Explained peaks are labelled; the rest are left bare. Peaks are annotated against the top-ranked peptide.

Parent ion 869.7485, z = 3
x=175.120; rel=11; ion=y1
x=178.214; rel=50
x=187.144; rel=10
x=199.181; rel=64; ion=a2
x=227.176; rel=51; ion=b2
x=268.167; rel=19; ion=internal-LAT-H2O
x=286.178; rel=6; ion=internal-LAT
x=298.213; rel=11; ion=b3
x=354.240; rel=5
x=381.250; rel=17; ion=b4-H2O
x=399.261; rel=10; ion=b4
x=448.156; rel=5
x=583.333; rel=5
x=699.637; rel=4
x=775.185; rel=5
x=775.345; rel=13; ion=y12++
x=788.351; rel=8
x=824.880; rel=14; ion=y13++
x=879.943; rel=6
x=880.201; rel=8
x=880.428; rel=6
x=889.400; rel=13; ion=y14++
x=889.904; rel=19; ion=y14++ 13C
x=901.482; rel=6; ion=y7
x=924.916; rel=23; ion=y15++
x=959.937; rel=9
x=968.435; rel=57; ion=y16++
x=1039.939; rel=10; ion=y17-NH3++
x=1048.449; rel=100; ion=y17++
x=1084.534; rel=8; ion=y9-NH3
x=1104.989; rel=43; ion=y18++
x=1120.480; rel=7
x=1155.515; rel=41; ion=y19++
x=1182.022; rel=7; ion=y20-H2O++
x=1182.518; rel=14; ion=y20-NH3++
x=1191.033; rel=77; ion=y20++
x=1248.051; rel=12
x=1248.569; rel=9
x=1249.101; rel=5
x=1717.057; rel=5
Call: LLATLC(+57.02)SAEVC(+57.02)QC(+57.02)AEGKC(+57.02)PRQR [high, 99%]
PTMs: carbamidomethylation on C6, carbamidomethylation on C11, carbamidomethylation on C13 and carbamidomethylation on C18
Molecular formula: C104H179N35O35S4
Share of listed intensity explained: 80%
Bond coverage: 11 of 21
Precursor neutral mass: 2606.224 Da

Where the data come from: Species sampled: Macaca mulatta. Sample details: material: depleted plasma; health: cortical injury of primary motor cortex; time: 14 days after injury (before second infusion). The protease used was trypsin. MS/MS on Orbitrap Fusion Lumos, fragmentation by HCD.